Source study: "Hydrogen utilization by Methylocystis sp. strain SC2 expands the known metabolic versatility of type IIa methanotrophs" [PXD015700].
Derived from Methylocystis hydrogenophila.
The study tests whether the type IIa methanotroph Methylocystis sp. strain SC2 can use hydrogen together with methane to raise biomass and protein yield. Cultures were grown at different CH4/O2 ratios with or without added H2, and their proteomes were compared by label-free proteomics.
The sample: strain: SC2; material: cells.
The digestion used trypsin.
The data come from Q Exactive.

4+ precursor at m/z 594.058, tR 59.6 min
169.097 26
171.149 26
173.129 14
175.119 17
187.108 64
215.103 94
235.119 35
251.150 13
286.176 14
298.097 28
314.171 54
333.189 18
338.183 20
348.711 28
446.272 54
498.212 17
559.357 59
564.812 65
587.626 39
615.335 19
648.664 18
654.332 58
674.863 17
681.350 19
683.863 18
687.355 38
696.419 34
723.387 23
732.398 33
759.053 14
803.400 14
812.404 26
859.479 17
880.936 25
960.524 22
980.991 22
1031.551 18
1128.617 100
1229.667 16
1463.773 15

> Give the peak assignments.
y1	175.119
y3	333.189
y4	446.272
y5	559.357
y6	696.419
y6++	348.711
y7	859.479
y8	960.524
y10	1128.617
y10++	564.812
y11	1229.667
y11++	615.335
y12++	683.863
y13	1463.773
y13++	732.398
y14++	812.404
y15++	880.936
y15+++	587.626
y17++	980.991
y17+++	654.332
y18+++	687.355
b2	215.103
b3	314.171
y12-H2O++	674.863
y13-H2O++	723.387
y14-H2O++	803.400
a2	187.108
a3	286.176
int(PA)	169.097
int(PH)	235.119
int(IH)	251.150
int(HC[+57.0215])	298.097
int(SIH)	338.183
int(SIHC[+57.0215])	498.212

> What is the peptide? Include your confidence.
#1 VDVVSIHC[+57.0215]PHTPATYHLLSAR (confidence 0.99)

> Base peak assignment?
m/z 1128.617 is assigned as y10, that is, the last 10 residues (PATYHLLSAR), charge 1+.

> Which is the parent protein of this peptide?
D-glycerate dehydrogenase (LMG27198_03100, A0A9W6GQQ7, Methylocystis echinoides), residues 207 to 227 (shared; other genes: 1).

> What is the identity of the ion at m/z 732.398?
The signal at m/z 732.398 corresponds to y13++, namely the last 13 residues (PHTPATYHLLSAR), charge 2+.

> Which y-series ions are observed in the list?
y1, y3, y4, y5, y6, y7, y8, y10, y11, y12, y13, y14, y15, y17 and y18.